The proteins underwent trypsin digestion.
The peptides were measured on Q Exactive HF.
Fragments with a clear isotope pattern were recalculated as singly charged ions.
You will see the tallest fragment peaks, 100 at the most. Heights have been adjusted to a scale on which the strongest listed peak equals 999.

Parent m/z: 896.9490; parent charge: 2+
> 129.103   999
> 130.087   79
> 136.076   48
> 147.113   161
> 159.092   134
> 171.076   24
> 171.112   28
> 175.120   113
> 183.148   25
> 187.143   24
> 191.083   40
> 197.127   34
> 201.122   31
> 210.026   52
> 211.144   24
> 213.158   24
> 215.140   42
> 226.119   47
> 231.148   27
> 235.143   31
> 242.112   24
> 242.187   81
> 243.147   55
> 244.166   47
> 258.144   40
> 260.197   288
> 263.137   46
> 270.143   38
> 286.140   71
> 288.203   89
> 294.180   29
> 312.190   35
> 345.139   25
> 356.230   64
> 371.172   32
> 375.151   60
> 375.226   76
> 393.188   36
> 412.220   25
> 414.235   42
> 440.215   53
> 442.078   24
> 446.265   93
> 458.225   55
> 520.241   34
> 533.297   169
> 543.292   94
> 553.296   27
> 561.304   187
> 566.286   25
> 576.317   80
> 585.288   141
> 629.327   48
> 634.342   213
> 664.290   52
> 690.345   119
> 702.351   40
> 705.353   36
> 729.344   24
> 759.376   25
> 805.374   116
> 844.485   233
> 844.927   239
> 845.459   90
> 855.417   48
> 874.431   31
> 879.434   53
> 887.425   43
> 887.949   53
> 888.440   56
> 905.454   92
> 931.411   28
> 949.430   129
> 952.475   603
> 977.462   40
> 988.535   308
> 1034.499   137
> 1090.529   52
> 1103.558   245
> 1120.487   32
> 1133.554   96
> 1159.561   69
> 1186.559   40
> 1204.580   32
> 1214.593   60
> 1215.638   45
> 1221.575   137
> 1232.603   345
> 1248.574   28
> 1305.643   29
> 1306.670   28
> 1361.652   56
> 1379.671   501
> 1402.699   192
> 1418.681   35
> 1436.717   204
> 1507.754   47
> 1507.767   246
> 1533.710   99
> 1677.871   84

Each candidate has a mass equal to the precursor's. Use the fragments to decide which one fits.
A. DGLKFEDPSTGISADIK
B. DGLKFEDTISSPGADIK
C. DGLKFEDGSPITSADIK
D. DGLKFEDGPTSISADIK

Result: C, DGLKFEDGSPITSADIK.

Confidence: 0.99
Marked peaks: 147.11: y1; 260.20: y2; 375.23: y3; 446.27: y4; 533.30: y5; 634.34: y6; 844.49: y8; 988.54: y10; 1103.56: y11; 1232.60: y12; 1379.67: y13; 1507.77: y14; 1677.87: y16; 286.14: b3; 414.24: b4; 561.30: b5; 690.35: b6; 805.37: b7; 949.43: b9; 1159.56: b11; 1418.68: b14; 1533.71: b15; 129.10: y1-H2O; 130.09: y1-NH3; 242.19: y2-H2O; 1214.59: y12-H2O; 1361.65: y13-H2O; 543.29: b5-H2O; 931.41: b9-H2O; 258.14: a3; 887.95: p-H2O++; 888.44: p-NH3++; 171.11: GL internal; 183.15: PI-CO internal; 187.14: IT-CO internal; 197.13: IT-H2O internal; 211.14: PI internal; 215.14: IT internal; 242.11: GSP internal; 294.18: PIT-H2O internal; 312.19: PIT internal; 375.15: TSAD internal; 520.24: KFED internal; 585.29: PITSAD internal